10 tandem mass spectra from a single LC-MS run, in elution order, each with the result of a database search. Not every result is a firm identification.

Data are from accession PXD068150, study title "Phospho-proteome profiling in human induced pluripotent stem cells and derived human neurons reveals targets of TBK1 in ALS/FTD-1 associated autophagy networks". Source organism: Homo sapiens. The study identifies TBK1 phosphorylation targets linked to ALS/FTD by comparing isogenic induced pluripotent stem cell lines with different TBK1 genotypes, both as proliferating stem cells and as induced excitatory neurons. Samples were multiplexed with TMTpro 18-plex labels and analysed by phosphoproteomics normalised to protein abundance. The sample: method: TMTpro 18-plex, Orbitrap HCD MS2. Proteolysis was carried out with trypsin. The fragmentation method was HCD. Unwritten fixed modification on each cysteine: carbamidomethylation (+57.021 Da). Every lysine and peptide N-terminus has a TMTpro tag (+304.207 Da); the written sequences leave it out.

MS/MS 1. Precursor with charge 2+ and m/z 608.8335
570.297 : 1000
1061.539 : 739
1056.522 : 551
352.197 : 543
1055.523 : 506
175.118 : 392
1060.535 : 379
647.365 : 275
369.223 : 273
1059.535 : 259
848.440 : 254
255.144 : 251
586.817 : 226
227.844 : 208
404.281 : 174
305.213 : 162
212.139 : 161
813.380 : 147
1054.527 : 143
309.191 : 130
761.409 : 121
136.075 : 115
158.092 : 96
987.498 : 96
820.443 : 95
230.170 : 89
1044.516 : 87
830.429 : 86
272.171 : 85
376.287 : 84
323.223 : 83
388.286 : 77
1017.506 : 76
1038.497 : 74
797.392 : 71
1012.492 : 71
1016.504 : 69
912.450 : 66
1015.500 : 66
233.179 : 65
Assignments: 175.12 y1 +R | 272.17 y2 +P | 369.22 y3 +P | 570.30 y6 +GGS | 813.38 y8 +QD | 404.28 b1 +V | 647.37 b3 +QD | 761.41 b5 +GG | 848.44 b6 +S | 158.09 y1-17 | 255.14 y2-17 | 352.20 y3-17 | 830.43 b6-18 | 376.29 a1 | 820.44 a6 | 305.21 intact tag
Proposed peptide: VQDGGSPPR (very strong, 99%)

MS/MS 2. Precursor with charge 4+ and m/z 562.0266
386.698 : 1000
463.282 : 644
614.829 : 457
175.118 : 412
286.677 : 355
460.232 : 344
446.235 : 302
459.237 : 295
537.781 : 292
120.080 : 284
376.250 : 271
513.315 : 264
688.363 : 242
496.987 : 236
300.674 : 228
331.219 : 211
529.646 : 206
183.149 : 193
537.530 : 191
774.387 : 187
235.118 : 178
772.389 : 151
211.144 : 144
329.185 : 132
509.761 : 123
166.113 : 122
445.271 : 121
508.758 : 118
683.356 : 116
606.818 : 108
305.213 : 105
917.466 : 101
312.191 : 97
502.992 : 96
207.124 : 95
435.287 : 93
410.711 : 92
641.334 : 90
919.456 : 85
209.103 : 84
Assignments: 175.12 y1 +R | 331.22 y2 +R | 166.11 y2^2+ | 376.25 b1 +A | 463.28 b2 +S | 300.67 b3^2+ +H | 329.19 b4^2+ +G | 772.39 b5 +D | 386.70 b5^2+ | 919.46 b6 +F | 460.23 b6^2+ | 508.76 b7^2+ +P | 683.36 y6-98 | 410.71 y7-98^2+ | 917.47 y8-98 | 459.24 y8-98^2+ | 509.76 y9-98^2+ | 614.83 y11-98^2+ | 688.36 y12-98^2+ | 774.39 y14-98^2+ | 445.27 b2-18 | 606.82 b9-18^2+ | 435.29 a2 | 537.53 precursor-98^4+ | 183.15 int. PL-28 | 207.12 int. PH-28 | 209.10 int. HA | 211.14 int. PL | 235.12 int. PH | 312.19 int. PLT | 120.08 imm F | 305.21 intact tag | 537.78 precursor-98^4+ M+1
Proposed peptide: ASHGDFPLTPHAS[Phospho]PDRR (very strong, 98%)

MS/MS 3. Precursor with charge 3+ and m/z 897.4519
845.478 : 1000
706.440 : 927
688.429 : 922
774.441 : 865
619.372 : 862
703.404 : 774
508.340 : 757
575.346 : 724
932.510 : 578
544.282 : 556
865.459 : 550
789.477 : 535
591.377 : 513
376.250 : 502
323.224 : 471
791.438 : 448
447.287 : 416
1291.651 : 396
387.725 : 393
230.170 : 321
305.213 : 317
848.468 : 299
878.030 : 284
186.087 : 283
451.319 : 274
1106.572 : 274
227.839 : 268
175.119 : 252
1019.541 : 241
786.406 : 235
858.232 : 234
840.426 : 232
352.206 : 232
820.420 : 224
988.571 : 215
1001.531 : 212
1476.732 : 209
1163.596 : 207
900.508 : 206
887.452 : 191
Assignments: 451.32 y1 +K | 508.34 y2 +G | 786.41 y4 +PT[Phospho] | 887.45 y5 +T | 376.25 b1 +A | 447.29 b2 +A | 575.35 b3 +Q | 703.40 b4 +Q | 774.44 b5 +A | 845.48 b6 +A | 932.51 b7 +S | 1019.54 b8 +S | 1106.57 b9 +S | 1163.60 b10 +G | 1291.65 b11 +Q | 1476.73 b13 +GQ | 591.38 y3-98 | 688.43 y4-98 | 789.48 y5-98 | 988.57 y7-98 | 1001.53 b8-18 | 186.09 int. GQ | 305.21 intact tag
Proposed peptide: AAQQAASSSGQGQQAQTPT[Phospho]GK (strong, 95%)

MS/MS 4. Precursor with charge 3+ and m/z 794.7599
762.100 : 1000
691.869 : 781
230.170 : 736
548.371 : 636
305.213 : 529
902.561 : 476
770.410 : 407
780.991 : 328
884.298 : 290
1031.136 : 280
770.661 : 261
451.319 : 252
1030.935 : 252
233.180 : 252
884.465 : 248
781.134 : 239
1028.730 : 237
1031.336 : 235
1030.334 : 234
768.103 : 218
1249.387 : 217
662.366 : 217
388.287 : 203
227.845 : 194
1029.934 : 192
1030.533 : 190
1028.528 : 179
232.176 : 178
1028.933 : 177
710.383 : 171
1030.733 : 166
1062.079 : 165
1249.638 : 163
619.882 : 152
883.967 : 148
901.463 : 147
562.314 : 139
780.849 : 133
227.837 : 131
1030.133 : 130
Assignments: 451.32 y1 +K | 902.56 y6 | 562.31 b3 +AAD | 691.87 b12-98^2+ | 762.10 precursor-98^3+ | 305.21 intact tag
Proposed peptide: AADGGERPLAAS[Phospho]PPGTVK (weak, 60%)

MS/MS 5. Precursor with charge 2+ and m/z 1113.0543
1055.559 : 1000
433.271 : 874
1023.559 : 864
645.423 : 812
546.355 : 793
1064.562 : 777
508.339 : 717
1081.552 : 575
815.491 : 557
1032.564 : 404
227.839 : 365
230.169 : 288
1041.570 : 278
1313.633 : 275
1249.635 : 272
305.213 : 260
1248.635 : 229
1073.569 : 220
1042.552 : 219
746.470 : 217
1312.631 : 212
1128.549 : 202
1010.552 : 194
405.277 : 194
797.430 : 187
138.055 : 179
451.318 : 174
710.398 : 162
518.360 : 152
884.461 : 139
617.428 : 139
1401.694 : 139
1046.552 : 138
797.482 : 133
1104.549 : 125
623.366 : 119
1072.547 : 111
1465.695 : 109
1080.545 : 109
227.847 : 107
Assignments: 451.32 y1 +K | 508.34 y2 +G | 623.37 y3 +D | 710.40 y4 +S | 797.43 y5 +S | 884.46 y6 +S | 1128.55 y8 +PM[Oxidation] | 1312.63 y10 +PS | 433.27 b1 +Q | 546.36 b2 +L | 645.42 b3 +V | 746.47 b4 +T | 1248.64 y10-64 | 815.49 b5-98 | 405.28 a1 | 518.36 a2 | 617.43 a3 | 305.21 intact tag | 1249.64 y10-64 M+1 | 1313.63 y10 M+1
Proposed peptide: QLVTS[Phospho]PSPM[Oxidation]SSSDGK (very strong, 98%)

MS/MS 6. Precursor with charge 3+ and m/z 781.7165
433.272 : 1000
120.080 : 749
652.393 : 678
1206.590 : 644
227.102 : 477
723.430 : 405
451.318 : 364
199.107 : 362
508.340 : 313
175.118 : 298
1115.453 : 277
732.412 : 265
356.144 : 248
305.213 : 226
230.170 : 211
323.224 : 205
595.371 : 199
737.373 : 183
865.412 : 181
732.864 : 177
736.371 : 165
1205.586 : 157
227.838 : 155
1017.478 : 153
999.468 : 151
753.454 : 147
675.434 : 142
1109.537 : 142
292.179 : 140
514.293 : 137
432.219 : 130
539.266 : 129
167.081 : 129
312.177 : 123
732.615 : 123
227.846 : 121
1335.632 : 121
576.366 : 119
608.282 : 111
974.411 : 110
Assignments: 451.32 y1 +K | 508.34 y2 +G | 595.37 y3 +S | 652.39 y4 +G | 723.43 y5 +A | 433.27 b1 +Q | 1115.45 b7 | 1017.48 b7-98 | 120.08 imm F | 305.21 intact tag
Proposed peptide: QPSS[Phospho]DSEFSASLAGSGK (weak, 45%); or QPS[Phospho]SDSEFSASLAGSGK (very weak, 30%); or QPSSDS[Phospho]EFSASLAGSGK (very weak, 15%)
Too few site-determining ions to place the modification firmly.

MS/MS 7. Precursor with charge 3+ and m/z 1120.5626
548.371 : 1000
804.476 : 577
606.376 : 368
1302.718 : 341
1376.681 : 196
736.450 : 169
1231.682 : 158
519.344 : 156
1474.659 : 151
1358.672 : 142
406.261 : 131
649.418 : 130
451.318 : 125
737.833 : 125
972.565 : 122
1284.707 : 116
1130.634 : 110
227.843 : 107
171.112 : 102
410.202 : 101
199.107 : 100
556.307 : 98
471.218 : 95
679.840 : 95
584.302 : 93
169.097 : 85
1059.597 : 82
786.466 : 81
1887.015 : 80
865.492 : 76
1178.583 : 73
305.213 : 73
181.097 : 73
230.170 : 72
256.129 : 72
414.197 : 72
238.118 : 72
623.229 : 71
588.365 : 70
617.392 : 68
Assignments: 451.32 y1 +K | 548.37 y2 +P | 649.42 y3 +T | 736.45 y4 +S | 865.49 y5 +E | 1474.66 y10 | 737.83 y10^2+ | 406.26 b1 +T | 519.34 b2 +L | 606.38 b3 +S | 804.48 b5 +PT | 972.57 b7 +PA | 1059.60 b8 +S | 1130.63 b9 +A | 1231.68 b10 +T | 1302.72 b11 +A | 1178.58 y8-98 | 1376.68 y10-98 | 588.37 b3-18 | 786.47 b5-18 | 1284.71 b11-18 | 169.10 int. PA | 171.11 int. GI | 181.10 int. PT-18 | 199.11 int. PT | 238.12 int. PAS-18 | 256.13 int. PAS | 414.20 int. PTSQ | 471.22 int. PTSQG | 584.30 int. PTSQGI | 305.21 intact tag
Proposed peptide: TLSPTPASATAPTSQGIPTS[Phospho]DEESTPK (strong, 95%)

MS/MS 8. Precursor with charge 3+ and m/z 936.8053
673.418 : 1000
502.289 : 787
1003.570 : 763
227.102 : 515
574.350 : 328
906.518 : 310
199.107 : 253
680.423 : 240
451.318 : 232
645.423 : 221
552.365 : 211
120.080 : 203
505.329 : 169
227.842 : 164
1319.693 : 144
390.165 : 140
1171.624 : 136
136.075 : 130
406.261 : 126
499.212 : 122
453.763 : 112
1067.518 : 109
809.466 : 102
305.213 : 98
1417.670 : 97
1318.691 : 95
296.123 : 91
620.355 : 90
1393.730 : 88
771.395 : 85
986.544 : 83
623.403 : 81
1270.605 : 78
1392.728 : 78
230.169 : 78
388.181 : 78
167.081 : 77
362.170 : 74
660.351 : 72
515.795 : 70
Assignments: 451.32 y1 +K | 552.37 y2 +T | 623.40 y3 +A | 680.42 y4 +G | 809.47 y5 +E | 906.52 y6 +P | 453.76 y6^2+ | 1003.57 y7 +P | 502.29 y7^2+ | 1392.73 y10 +PEY | 406.26 b1 +T | 505.33 b2 +V | 771.40 b4 +S[Phospho]V | 574.35 b3-98 | 673.42 b4-98 | 986.54 b7-98 | 1171.62 b9-98 | 1318.69 b10-98 | 199.11 int. PE-28 | 227.10 int. PE | 390.17 int. PEY | 499.21 int. PSEGQ | 120.08 imm F | 136.08 imm Y | 305.21 intact tag | 1319.69 b10-98 M+1 | 1393.73 y10 M+1
Proposed peptide: TVS[Phospho]VPSEGQFPEYPPEGATK (very strong, 99%)

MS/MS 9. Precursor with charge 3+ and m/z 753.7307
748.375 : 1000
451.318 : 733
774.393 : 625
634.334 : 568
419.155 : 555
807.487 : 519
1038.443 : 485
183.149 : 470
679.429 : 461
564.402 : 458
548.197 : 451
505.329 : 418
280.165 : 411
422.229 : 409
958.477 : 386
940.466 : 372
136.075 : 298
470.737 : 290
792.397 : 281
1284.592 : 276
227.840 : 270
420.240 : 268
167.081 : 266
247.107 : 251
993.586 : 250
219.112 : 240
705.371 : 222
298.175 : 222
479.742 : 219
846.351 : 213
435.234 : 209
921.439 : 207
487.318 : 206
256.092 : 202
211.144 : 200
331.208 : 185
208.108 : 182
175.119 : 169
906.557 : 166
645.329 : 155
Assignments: 451.32 y1 +K | 564.40 y2 +L | 679.43 y3 +D | 807.49 y4 +Q | 906.56 y5 +V | 993.59 y6 +S | 420.24 b1 +D | 634.33 b3 +VD | 705.37 b4 +A | 774.39 b5-98 | 958.48 b7-98 | 1038.44 b7-18 | 280.17 int. SPL-18 | 298.18 int. SPL
Proposed peptide: DVDAS[Phospho]PSPLSVQDLK (moderate, 70%); or DVDASPS[Phospho]PLSVQDLK (very weak, 25%)
Too few site-determining ions to place the modification firmly.

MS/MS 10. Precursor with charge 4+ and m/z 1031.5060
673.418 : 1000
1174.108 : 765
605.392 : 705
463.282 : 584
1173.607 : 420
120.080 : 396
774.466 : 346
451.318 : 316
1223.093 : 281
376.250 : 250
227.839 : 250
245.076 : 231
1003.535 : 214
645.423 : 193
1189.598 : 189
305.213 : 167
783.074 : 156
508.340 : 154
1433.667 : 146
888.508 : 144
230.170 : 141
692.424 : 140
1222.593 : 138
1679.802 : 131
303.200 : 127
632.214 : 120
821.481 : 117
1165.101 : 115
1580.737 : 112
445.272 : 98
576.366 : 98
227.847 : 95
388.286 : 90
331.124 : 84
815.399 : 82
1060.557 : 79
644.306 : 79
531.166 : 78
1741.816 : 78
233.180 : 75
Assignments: 451.32 y1 +K | 508.34 y2 +G | 605.39 y3 +P | 303.20 y3^2+ | 692.42 y4 +S | 1222.59 y16^2+ | 815.40 y16^3+ | 376.25 b1 +A | 463.28 b2 +S | 673.42 b4 +PI | 774.47 b5 +T | 888.51 b6 +N | 1003.54 b7 +D | 1060.56 b8 +G | 1189.60 b9 +E | 1433.67 b11 +DE | 1580.74 b12 +F | 1679.80 b13 +V | 821.48 y5-18 | 1173.61 y16-98^2+ | 445.27 b2-18 | 645.42 a4 | 245.08 int. ED | 331.12 int. TND | 120.08 imm F | 305.21 intact tag | 1174.11 y16-98^2+ M+1 | 1223.09 y16^2+ M+1
Proposed peptide: ASPITNDGEDEFVPSDGLDKDEYT[Phospho]FSPGK (weak, 40%); or ASPITNDGEDEFVPS[Phospho]DGLDKDEYTFSPGK (very weak, 30%); or ASPITNDGEDEFVPSDGLDKDEYTFS[Phospho]PGK (very weak, 25%)
Too few site-determining ions to place the modification firmly.